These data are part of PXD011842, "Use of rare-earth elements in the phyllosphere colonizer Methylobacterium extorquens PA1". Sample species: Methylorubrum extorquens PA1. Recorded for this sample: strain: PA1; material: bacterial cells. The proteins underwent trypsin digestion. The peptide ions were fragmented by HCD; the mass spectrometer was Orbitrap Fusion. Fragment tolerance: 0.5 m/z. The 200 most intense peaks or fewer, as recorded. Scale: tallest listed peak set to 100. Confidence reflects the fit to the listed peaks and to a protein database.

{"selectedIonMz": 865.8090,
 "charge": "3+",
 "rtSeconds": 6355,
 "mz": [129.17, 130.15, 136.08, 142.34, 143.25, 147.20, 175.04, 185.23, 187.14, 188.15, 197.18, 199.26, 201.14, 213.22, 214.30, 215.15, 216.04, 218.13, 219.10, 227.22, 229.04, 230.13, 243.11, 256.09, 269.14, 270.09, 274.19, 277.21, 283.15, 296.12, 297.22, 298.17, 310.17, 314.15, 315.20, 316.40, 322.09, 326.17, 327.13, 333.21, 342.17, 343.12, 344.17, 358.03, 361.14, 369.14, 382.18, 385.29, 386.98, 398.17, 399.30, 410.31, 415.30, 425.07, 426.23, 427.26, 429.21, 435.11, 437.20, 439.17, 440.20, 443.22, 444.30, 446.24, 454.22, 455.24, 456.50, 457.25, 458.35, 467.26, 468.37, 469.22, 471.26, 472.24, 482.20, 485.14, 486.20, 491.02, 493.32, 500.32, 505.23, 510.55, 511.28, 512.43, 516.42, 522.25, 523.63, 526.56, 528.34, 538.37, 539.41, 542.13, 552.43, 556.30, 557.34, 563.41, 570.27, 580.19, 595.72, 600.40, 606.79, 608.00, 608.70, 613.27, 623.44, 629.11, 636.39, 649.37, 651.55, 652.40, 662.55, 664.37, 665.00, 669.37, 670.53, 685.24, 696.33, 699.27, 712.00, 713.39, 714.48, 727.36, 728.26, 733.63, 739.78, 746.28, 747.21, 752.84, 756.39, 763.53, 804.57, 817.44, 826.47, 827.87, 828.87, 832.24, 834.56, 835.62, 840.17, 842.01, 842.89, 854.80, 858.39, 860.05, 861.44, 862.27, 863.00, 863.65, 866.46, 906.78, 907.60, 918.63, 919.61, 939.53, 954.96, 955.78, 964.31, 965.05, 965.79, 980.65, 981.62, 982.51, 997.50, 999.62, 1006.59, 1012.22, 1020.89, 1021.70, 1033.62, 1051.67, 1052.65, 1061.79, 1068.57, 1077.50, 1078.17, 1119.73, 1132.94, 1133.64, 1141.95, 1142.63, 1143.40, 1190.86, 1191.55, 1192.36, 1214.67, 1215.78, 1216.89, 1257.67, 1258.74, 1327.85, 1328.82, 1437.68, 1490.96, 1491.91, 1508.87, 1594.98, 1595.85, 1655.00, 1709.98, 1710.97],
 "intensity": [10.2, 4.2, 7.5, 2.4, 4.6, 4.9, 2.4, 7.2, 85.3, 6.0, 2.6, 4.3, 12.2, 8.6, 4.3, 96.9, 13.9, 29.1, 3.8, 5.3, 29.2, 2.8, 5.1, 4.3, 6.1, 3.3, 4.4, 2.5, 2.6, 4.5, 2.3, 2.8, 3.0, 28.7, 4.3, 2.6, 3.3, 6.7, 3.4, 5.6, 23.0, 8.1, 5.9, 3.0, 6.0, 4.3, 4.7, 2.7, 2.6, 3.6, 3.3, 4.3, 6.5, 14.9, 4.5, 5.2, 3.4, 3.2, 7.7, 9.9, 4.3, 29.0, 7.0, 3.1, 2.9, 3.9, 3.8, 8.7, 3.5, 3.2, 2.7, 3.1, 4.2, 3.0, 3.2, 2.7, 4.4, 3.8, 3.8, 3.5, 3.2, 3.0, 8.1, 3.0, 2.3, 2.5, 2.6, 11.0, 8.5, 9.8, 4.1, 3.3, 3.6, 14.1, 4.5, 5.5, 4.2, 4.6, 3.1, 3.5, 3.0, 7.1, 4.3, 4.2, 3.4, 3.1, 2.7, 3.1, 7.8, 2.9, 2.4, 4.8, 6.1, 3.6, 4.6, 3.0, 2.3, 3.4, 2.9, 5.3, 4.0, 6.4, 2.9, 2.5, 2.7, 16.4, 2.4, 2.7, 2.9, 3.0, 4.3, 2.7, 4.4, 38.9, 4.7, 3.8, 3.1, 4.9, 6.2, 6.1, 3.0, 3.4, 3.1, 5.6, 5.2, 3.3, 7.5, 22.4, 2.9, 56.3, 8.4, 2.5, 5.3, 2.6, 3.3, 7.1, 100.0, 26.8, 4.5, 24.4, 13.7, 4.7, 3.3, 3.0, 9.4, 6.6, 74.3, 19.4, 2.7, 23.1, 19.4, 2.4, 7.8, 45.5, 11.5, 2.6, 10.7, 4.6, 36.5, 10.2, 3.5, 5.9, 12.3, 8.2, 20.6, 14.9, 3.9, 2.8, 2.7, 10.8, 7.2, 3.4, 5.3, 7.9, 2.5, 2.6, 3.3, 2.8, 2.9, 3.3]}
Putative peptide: TLVELLDSAYYLYAPRPLALDAK
Match probability: 0.99
Modified residues: none
Mass error: +2.1 ppm
Intensity explained: 52%
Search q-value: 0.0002
Organism: Methylorubrum extorquens
Peak assignments:
* 129.17 = y1-H2O
* 136.08 = imm. Y
* 187.14 = a2
* 201.14 = y2-NH3
* 215.15 = b2
* 218.13 = y2
* 314.15 = b3
* 333.21 = y3
* 443.22 = b4
* 444.30 = b4 13C
* 446.24 = y4
* 526.56 = y10(2+)
* 528.34 = a5
* 538.37 = b5-H2O
* 539.41 = b5-H2O 13C
* 556.30 = b5
* 557.34 = b5 13C
* 669.37 = b6
* 727.36 = y7
* 728.26 = y7 13C
* 746.28 = y13(2+)
* 827.87 = y14(2+)
* 906.78 = y16(2+)
* 964.31 = y17(2+)
* 980.65 = y9
* 981.62 = y9 13C
* 1020.89 = y18(2+)
* 1033.62 = y10-H2O
* 1051.67 = y10
* 1052.65 = y10 13C
* 1077.50 = y19(2+)
* 1141.95 = y20(2+)
* 1191.55 = y21(2+)
* 1214.67 = y11
* 1215.78 = y11 13C
* 1327.85 = y12
* 1328.82 = y12 13C